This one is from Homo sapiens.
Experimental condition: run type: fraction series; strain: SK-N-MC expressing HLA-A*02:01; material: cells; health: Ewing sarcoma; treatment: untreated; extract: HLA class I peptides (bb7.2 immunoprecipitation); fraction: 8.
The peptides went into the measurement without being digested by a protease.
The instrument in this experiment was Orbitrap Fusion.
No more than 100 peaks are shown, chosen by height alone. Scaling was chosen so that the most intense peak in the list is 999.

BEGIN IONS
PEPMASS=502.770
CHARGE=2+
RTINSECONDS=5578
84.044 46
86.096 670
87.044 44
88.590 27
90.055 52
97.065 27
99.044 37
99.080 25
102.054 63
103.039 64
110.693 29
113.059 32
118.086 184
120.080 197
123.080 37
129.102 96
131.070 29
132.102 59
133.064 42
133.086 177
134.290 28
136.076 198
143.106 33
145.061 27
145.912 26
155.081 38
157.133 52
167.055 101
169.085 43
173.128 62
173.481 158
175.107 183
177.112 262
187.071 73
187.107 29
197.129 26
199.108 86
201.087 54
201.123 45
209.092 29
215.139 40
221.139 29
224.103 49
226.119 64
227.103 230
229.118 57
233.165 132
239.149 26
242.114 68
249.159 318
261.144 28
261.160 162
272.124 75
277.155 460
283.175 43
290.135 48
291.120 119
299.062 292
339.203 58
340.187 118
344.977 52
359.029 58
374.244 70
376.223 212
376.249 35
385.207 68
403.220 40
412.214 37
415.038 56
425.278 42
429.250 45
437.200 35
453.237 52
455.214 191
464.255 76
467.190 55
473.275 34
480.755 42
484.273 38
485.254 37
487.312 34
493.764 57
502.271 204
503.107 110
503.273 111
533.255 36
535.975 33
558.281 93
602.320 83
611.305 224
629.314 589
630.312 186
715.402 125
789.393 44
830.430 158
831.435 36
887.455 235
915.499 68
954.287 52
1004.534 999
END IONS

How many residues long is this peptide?
Residues: 9.

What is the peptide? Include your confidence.
YLVPELDGV, near certain, 99%

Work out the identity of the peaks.
84.044: E-18 immonium
86.096: L/I immonium
102.054: E immonium
118.086: y1
136.076: Y immonium
175.107: y2
249.159: a2
272.124: y3-18
277.155: b2
290.135: y3
340.187: int PEL
376.223: b3
385.207: y4-18
403.220: y4
455.214: int PELD
473.275: b4
493.764: precursor-18^2
602.320: b5
611.305: y6-18
629.314: y6
630.312: y6 M+1
715.402: b6
830.430: b7
831.435: b7 M+1
887.455: b8
1004.534: precursor

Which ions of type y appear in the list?
y1, y2, y3, y4 and y6.

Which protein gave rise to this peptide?
Vacuolar protein sorting-associated protein 16 homolog (VPS16, Q9H269), residues 308 to 316.

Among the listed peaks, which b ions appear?
b2, b3, b4, b5, b6, b7 and b8.

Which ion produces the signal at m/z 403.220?
m/z 403.220: y4, the last 4 residues (LDGV), charge 1+.